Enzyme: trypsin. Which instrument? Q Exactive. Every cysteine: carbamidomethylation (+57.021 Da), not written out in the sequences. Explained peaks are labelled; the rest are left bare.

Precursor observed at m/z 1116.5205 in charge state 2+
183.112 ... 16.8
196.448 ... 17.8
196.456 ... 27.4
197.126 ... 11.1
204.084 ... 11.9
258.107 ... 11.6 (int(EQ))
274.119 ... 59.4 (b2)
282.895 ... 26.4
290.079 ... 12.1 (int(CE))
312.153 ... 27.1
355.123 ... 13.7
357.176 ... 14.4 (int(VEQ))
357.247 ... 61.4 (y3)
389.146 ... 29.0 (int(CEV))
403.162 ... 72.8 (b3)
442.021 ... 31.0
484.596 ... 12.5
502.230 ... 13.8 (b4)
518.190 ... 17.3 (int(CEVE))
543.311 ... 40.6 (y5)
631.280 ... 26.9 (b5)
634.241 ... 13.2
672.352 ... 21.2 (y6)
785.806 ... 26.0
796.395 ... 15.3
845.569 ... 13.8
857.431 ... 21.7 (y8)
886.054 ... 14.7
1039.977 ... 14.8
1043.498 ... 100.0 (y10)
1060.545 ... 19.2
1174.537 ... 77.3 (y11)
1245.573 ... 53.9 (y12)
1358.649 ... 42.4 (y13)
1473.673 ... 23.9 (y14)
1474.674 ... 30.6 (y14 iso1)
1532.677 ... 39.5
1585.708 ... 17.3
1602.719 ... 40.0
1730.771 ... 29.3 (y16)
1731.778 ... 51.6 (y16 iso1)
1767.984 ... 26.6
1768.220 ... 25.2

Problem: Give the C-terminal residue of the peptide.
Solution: Lysine [K].

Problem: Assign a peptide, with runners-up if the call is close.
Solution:
* LCEVEQDLAMGENAEGEPLK (prob. 90%)